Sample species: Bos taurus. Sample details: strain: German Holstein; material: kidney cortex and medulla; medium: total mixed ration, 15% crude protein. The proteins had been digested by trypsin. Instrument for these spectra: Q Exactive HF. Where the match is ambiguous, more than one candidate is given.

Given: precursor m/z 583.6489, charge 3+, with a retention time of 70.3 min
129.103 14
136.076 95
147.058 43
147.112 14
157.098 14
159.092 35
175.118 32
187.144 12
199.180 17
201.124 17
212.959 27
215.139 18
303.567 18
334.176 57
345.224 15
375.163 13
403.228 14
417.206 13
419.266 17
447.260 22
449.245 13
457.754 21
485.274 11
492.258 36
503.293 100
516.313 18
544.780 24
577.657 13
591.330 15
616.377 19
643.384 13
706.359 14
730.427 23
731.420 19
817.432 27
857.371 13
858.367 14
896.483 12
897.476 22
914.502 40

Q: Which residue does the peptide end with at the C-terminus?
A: Arginine, i.e. R.

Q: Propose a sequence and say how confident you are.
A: LGYILTC(pam)PSNLGTGLR
Match confidence: 0.99

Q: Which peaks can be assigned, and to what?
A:
y5+	503.29
Y immonium	136.08
b3+	334.18
y9+	914.50
y1+	175.12
b7-H2O+	817.43
y10++	544.78
y7+	730.43
b4+	447.26
y9-NH3+	897.48
y9++	457.75
y6+	616.38
LT internal	215.14
a4+	419.27
y3+	345.22
b6-H2O+	643.38
y9-NH3++	449.25
y9-H2O+	896.48
LT-CO internal	187.14